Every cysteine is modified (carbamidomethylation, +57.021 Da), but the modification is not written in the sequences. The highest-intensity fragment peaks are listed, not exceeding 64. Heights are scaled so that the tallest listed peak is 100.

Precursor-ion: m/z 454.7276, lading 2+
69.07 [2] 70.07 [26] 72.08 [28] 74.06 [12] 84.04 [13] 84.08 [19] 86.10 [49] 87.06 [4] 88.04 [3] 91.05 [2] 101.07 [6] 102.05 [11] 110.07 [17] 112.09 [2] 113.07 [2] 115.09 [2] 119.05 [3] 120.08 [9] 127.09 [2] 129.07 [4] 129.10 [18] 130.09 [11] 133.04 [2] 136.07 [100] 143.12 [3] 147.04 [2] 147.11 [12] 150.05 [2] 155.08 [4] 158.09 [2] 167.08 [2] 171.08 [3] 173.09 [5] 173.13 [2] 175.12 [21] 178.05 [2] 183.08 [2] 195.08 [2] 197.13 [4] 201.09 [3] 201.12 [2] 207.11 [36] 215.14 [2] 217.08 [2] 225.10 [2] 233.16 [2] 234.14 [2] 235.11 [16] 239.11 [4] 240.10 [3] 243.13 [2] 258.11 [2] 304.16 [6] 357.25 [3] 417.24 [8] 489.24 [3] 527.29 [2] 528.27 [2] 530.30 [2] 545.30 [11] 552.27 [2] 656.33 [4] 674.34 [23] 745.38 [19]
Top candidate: YAEQLER 0.99
Monoisotopic mass: 907.4399 Da
Mass error: +0.8 ppm
Share of listed intensity explained: 60%
Backbone bonds with an ion: 6 of 6
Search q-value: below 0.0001
Protein match: Interferon-induced protein 35 (IFI35, A0A671X926)
Protein positions: 74-80
Taxon: Sparus aurata
Order not fixed by the main ion series: none
Peak labels: 136.07 immonium Y, 86.10 immonium L/I, 207.11 a2, 674.34 y5, 175.12 y1, 745.38 y6, 235.11 b2, 84.04 immonium E-18, 545.30 y4, 102.05 immonium E, 417.24 y3, 101.07 immonium Q, 304.16 y2, 173.09 internal AE-28, 656.33 y5-18, 240.10 internal EQ-18, 201.09 internal AE, 528.27 y4-17, 158.09 y1-17, 112.09 immonium R-17, 258.11 internal EQ, 183.08 internal AE-18, 527.29 y4-18, 243.13 internal LE, 215.14 internal LE-28

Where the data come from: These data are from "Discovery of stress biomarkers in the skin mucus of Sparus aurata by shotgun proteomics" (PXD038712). Organism(s): Sparus aurata. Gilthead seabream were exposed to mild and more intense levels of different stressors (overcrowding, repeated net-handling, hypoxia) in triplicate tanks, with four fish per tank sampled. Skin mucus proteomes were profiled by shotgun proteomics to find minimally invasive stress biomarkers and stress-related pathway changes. Conditions of this sample: material: skin mucus; treatment: hypoxia. Proteolytic enzyme: trypsin. Measurements were performed with Q Exactive as the instrument.